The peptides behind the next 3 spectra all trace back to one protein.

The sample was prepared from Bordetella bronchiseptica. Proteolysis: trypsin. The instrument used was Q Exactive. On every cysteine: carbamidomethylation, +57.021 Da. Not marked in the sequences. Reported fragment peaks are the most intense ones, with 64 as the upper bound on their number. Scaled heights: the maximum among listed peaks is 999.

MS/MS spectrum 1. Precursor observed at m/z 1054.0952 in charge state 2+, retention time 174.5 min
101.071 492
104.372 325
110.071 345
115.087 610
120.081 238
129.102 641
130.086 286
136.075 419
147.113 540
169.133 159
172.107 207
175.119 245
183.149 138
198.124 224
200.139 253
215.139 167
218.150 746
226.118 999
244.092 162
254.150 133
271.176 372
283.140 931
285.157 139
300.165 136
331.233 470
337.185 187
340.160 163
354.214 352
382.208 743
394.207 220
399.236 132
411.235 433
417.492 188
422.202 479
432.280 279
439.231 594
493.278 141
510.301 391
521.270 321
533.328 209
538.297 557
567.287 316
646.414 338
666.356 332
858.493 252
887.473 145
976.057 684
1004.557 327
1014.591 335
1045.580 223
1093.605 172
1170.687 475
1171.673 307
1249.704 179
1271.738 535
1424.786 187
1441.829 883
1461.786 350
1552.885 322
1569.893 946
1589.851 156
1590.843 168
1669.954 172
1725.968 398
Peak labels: int. PQ at 226.118, y15+ at 1569.893, int. GPQ at 283.140, y14+ at 1441.829, y2+ at 218.150, b4+ at 382.208, y19++ at 976.057, a2+ at 129.102, b5+ at 439.231, b6+ at 538.297, y1+ at 147.113, y12+ at 1271.738, imm(Q) at 101.071, b5-NH3+ at 422.202, y11+ at 1170.687, y3+ at 331.233, a5+ at 411.235, y17+ at 1725.968, a6+ at 510.301, a4+ at 354.214, b15+ at 1461.786, y6+ at 646.414, y9+ at 1014.591, b7+ at 666.356, y20++ at 1004.557, y15-NH3+ at 1552.885, b6-NH3+ at 521.270, int. PQGVQG at 567.287, y1-NH3+ at 130.086, y4+ at 432.280, y2-H2O+ at 200.139, y8+ at 858.493, int. PQ-CO at 198.124, precursor-NH3++ at 1045.580, y5+ at 533.328, b13+ at 1249.704, b12+ at 1093.605, int. LT at 215.139, int. GPQG at 340.160, int. QGV at 285.157, b3+ at 254.150
Sequence: VGPQGVQGLTGVRPDLTTLAK
Match confidence: very high

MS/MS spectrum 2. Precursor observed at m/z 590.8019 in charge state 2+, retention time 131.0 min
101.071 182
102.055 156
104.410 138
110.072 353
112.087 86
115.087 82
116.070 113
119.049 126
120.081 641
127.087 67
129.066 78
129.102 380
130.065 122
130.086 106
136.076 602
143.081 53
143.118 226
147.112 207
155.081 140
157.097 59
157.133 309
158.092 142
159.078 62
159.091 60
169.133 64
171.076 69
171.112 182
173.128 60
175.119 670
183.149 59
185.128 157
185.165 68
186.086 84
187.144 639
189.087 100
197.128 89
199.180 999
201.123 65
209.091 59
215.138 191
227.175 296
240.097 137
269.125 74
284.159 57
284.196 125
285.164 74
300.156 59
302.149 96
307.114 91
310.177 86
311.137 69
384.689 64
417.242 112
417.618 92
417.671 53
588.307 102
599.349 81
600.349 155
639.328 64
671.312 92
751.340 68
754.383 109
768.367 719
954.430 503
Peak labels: a2+ at 199.180, y6+ at 768.367, y1+ at 175.119, imm(F) at 120.081, imm(Y) at 136.076, y8+ at 954.430, b2+ at 227.175, int. IG-CO at 143.118, int. IG at 171.112, imm(E) at 102.055, y1-NH3+ at 158.092, int. PG at 155.081, b3+ at 284.196, int. PGF at 302.149, y5+ at 671.312, imm(R-NH3) at 112.087, int. FY at 311.137, y6-NH3+ at 751.340, int. PG-CO at 127.087, y6++ at 384.689, int. IGE at 300.156
Sequence: LIGEPGFYER
Match confidence: very high

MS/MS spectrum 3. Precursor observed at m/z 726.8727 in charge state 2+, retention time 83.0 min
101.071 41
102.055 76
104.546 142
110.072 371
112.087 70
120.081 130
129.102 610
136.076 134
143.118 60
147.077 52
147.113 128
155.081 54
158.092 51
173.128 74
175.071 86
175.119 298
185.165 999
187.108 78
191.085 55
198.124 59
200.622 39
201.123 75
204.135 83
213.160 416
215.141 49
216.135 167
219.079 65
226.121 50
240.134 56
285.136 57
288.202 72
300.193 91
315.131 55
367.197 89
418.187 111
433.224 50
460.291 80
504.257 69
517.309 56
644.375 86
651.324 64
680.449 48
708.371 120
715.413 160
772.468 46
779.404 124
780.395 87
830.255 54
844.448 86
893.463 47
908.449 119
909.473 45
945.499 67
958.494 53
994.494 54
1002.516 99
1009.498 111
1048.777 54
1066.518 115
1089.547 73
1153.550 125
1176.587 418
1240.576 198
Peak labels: a2+ at 185.165, y12-CH4SO+ at 1176.587, b2+ at 213.160, y1+ at 175.119, y12+ at 1240.576, y7-CH4SO+ at 715.413, y11+ at 1153.550, y7+ at 779.404, y6+ at 708.371, y8+ at 908.449, y10+ at 1066.518, y9+ at 1009.498, y10-CH4SO+ at 1002.516, b3+ at 300.193, y8-CH4SO+ at 844.448, y6-CH4SO+ at 644.375, y4+ at 460.291, imm(E) at 102.055, y11-CH4SO+ at 1089.547, y2+ at 288.202, imm(R-NH3) at 112.087, y9-CH4SO+ at 945.499, y1-NH3+ at 158.092
Sequence: LVSSGTEATM[Oxidation]TAIR
Match confidence: very high

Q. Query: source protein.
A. Glutamate-1-semialdehyde 2,1-aminomutase (hemL, Q7WF71).

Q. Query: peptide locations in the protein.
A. LVSSGTEATMTAIR (111-124), VGPQGVQGLTGVRPDLTTLAK (245-265), LIGEPGFYER (314-323).

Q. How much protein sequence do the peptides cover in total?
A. Residue count: 45 covered of 427 total (11%).